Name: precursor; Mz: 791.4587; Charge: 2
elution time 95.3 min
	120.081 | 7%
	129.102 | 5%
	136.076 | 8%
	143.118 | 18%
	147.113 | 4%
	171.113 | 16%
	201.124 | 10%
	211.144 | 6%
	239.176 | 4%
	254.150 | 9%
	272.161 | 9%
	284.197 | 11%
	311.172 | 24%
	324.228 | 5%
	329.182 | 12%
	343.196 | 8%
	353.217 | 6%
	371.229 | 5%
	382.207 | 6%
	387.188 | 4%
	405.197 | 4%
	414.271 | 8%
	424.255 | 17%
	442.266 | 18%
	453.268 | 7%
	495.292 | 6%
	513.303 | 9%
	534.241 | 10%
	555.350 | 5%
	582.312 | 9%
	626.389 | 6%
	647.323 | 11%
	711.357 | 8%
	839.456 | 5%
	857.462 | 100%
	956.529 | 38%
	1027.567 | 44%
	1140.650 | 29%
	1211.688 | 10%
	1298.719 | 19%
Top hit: GIISALAVPLLEEEK (almost certain)
Chemical formula: C72H124N16O23; Calculated mass: 1580.9025 Da; Intensity explained: 86%; Cleavages seen: 11 of 14; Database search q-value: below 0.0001; Protein's organism: Dicentrarchus labrax; Measured neutral mass: 1580.903 Da
Ions assigned:
129.102,y1-18
143.118,a2
147.113,y1
171.113,b2
201.124,IS internal
211.144,PL internal
254.150,ISA-18 internal
272.161,ISA internal
284.197,b3
324.228,PLL internal
343.196,SALA internal
353.217,b4-18
371.229,b4
387.188,y3-18
405.197,y3
414.271,a5
424.255,b5-18
442.266,b5
453.268,PLLE internal
534.241,y4
555.350,b6
582.312,PLLEE internal
626.389,b7
647.323,y5
711.357,PLLEEE internal
839.456,y7-18
857.462,y7
956.529,y8
1027.567,y9
1140.650,y10
1211.688,y11
1298.719,y12

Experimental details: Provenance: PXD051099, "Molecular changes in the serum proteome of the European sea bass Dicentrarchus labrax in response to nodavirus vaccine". The sample is from Dicentrarchus labrax. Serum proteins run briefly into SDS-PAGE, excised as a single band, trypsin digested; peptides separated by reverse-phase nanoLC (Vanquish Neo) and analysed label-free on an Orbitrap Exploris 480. Conditions of this sample: material: blood serum. Digest: trypsin. MS used: Orbitrap Exploris 480.